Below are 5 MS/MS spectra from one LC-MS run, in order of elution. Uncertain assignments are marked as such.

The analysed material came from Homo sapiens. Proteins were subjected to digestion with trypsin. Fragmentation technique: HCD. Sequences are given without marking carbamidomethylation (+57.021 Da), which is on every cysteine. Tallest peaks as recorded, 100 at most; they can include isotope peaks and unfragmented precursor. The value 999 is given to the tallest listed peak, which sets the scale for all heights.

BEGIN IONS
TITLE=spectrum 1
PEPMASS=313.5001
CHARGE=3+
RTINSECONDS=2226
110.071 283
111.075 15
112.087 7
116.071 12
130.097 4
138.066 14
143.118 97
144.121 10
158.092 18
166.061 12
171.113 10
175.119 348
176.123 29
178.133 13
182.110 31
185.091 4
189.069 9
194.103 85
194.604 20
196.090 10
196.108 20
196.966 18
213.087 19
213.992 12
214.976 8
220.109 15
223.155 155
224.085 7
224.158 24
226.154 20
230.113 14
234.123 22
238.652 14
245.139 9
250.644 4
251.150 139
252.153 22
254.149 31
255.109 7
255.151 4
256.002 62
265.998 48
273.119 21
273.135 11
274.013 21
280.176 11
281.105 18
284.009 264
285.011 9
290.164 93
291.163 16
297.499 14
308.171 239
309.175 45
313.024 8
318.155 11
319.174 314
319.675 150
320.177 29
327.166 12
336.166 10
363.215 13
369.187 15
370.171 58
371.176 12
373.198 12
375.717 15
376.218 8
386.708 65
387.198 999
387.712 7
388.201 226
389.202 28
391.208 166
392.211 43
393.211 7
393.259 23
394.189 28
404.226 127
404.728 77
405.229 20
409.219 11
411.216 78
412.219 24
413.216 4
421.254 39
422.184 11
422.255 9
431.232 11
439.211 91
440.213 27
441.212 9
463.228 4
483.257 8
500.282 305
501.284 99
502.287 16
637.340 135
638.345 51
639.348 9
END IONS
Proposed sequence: MGIHIPDR
Chance of being right: 99%
Other contenders: none
PTMs: none | Chemical formula: C40H67N13O11S | Taxon: Homo sapiens
Peak labels:
175.119,y1
387.198,y3
194.103,y3 2+
500.282,y4
250.644,y4 2+
637.340,y5
319.174,y5 2+
375.717,y6 2+
404.226,y7 2+
189.069,b2
439.211,b4
220.109,b4 2+
158.092,y1-NH3
273.119,y2-NH3
369.187,y3-H2O
370.171,y3-NH3
483.257,y4-NH3
411.216,a4
143.118,internal-GI-CO
171.113,internal-GI
185.091,internal-PD-CO
213.087,internal-PD
223.155,internal-IH-CO
251.150,internal-IH
308.171,internal-GIH
421.254,internal-GIHI
463.228,internal-HIPD
110.071,imm. H
112.087,imm. R-NH3
111.075,imm. H iso1
144.121,internal-GI-CO iso1
176.123,y1 iso1
194.604,y3 2+ iso1
224.158,internal-IH-CO iso1
252.153,internal-IH iso1
309.175,internal-GIH iso1
319.675,y5 2+ iso1
320.177,y5 2+ iso2
371.176,y3-NH3 iso1
376.218,y6 2+ iso1
388.201,y3 iso1
389.202,y3 iso2
404.728,y7 2+ iso1
405.229,y7 2+ iso2
412.219,a4 iso1
422.255,internal-GIHI iso1
440.213,b4 iso1
441.212,b4 iso2
501.284,y4 iso1
502.287,y4 iso2
638.345,y5 iso1
639.348,y5 iso2

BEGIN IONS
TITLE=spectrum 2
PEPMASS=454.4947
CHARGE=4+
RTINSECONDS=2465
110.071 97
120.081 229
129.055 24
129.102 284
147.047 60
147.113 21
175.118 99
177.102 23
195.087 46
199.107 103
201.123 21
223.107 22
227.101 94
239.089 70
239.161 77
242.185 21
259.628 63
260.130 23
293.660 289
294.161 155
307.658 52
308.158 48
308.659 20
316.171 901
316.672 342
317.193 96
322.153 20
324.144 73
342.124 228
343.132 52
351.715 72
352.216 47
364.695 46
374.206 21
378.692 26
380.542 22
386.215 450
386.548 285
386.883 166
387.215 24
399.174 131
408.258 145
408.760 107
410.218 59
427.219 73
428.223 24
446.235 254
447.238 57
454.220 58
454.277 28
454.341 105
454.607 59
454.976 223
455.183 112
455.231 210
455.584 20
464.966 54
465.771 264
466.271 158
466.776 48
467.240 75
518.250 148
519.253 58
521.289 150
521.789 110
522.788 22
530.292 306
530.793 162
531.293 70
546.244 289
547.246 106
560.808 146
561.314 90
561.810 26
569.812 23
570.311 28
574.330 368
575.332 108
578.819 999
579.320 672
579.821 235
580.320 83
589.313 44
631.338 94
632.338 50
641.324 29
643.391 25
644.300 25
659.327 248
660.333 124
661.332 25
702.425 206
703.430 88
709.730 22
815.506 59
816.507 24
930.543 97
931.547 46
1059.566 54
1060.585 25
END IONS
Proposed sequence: GFHGFLPEDIKKEAAR
Chance of being right: 99%
Other contenders: none
PTMs: none | Chemical formula: C83H127N23O23 | Taxon: Homo sapiens
Peak labels:
175.118,y1
317.193,y3
446.235,y4
574.330,y5
702.425,y6
351.715,y6 2+
815.506,y7
408.258,y7 2+
930.543,y8
465.771,y8 2+
530.292,y9 2+
578.819,y10 2+
386.215,y10 3+
399.174,b4
546.244,b5
659.327,b6
378.692,b7 2+
428.223,y4-H2O
521.289,y9-H2O 2+
569.812,y10-H2O 2+
570.311,y10-NH3 2+
324.144,b3-H2O
641.324,b6-H2O
177.102,a2
518.250,a5
631.338,a6
195.087,internal-HG
199.107,internal-PE-CO
227.101,internal-PE
242.185,internal-IK
110.071,imm. H
120.081,imm. F
352.216,y6 2+ iso1
386.548,y10 3+ iso1
386.883,y10 3+ iso2
387.215,y10 3+ iso3
408.760,y7 2+ iso1
447.238,y4 iso1
466.271,y8 2+ iso1
466.776,y8 2+ iso2
519.253,a5 iso1
521.789,y9-H2O 2+ iso1
530.793,y9 2+ iso1
531.293,y9 2+ iso2
547.246,b5 iso1
575.332,y5 iso1
579.320,y10 2+ iso1
579.821,y10 2+ iso2
580.320,y10 2+ iso3
632.338,a6 iso1
660.333,b6 iso1
661.332,b6 iso2
703.430,y6 iso1
816.507,y7 iso1
931.547,y8 iso1

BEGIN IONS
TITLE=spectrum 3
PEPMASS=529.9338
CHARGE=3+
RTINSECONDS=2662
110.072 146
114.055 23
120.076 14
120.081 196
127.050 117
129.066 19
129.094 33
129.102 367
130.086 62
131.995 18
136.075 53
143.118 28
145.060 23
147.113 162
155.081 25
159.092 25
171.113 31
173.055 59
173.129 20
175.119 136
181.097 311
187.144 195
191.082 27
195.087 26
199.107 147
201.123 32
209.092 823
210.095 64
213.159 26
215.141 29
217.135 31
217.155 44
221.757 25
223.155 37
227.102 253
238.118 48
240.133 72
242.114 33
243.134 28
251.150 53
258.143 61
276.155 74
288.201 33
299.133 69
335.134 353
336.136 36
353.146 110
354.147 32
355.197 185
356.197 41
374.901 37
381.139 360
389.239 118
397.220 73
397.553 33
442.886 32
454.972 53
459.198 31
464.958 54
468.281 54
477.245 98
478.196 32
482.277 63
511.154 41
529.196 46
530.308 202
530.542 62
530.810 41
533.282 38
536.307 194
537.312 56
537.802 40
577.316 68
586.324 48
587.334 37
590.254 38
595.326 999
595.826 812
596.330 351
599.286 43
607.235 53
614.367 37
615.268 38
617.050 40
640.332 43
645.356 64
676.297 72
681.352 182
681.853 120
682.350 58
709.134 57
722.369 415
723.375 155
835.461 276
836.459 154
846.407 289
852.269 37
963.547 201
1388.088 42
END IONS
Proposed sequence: EPGDPEKLGEFLQ[+0.9840]K
Chance of being right: 99%
Other contenders: none
PTMs: deamidation on Q13 | Chemical formula: C71H110N16O25 | Taxon: Homo sapiens
Peak labels:
147.113,y1
276.155,y2
389.239,y3
536.307,y4
722.369,y6
835.461,y7
963.547,y8
482.277,y8 2+
595.326,y10 2+
681.352,y12 2+
227.102,b2
129.102,y1-H2O
130.086,y1-NH3
258.143,y2-H2O
537.802,y9-H2O 2+
586.324,y10-H2O 2+
209.092,b2-H2O
381.139,b4-H2O
478.196,b5-H2O
607.235,b6-H2O
199.107,a2
143.118,internal-LG-CO
145.060,internal-GD-CO
155.081,internal-PG
171.113,internal-LG
173.055,internal-GD
215.141,internal-LQ[+0.9840]-CO
243.134,internal-LQ[+0.9840]
355.197,internal-PEK
468.281,internal-PEKL
120.081,imm. F
210.095,b2-H2O iso1
356.197,internal-PEK iso1
537.312,y4 iso1
595.826,y10 2+ iso1
596.330,y10 2+ iso2
681.853,y12 2+ iso1
682.350,y12 2+ iso2
723.375,y6 iso1
836.459,y7 iso1

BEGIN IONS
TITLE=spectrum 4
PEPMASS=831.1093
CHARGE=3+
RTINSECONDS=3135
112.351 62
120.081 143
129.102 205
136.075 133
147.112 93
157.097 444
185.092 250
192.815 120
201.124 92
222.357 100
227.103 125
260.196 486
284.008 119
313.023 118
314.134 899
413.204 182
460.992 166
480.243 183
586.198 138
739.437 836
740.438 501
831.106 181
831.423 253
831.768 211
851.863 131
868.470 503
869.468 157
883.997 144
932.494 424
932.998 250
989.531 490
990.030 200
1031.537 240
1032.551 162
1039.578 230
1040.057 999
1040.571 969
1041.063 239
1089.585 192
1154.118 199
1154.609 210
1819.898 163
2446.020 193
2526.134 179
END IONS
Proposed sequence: SPEVTLQLYN[+0.9840]SVKYEPPLGDIK
Chance of being right: 45%
Other contenders: SPEVTLQ[+0.9840]LYNSVKYEPPLGDIK, 35%; SPEVTLQLYNSVKYEPPLGDIK as its M+1 isotope, 10%
Taxon: Homo sapiens
Peak labels for the first candidate:
147.112,y1
260.196,y2
739.437,y7
989.531,y17 2+
1040.057,y18 2+
1089.585,y19 2+
1154.118,y20 2+
185.092,b2
314.134,b3
413.204,b4
868.470,b8
1031.537,b9
129.102,y1-H2O
157.097,a2
831.106,precursor 3+
201.124,internal-VT
227.103,internal-PE
480.243,internal-PPLGD
136.075,imm. Y
740.438,y7 iso1
869.468,b8 iso1
990.030,y17 2+ iso1

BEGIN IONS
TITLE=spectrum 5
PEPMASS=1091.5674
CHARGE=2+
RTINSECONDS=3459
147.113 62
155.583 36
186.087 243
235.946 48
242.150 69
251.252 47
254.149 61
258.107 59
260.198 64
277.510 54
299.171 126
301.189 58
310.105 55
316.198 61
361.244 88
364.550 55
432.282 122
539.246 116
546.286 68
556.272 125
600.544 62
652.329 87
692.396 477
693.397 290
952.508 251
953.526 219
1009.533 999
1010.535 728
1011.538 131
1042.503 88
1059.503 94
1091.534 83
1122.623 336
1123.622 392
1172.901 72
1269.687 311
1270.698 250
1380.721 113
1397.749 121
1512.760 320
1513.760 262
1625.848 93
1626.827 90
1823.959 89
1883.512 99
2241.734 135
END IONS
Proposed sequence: ANLQELDQFLGPYPYATLK as its M+1 isotope
Chance of being right: 90%
Other contenders: none
PTMs: none | Chemical formula: C102H153N23O30 | Taxon: Homo sapiens
Peak labels:
147.113,y1
260.198,y2
361.244,y3
432.282,y4
692.396,y6
952.508,y8
1009.533,y9
1122.623,y10
1269.687,y11
1397.749,y12
1512.760,y13
1625.848,y14
186.087,b2
299.171,b3
556.272,b5
1059.503,b9
1380.721,y12-NH3
539.246,b5-NH3
652.329,b6-NH3
242.150,internal-LQ
258.107,internal-QE
693.397,y6 iso1
1010.535,y9 iso1
1011.538,y9 iso2
1123.622,y10 iso1
1270.698,y11 iso1
1513.760,y13 iso1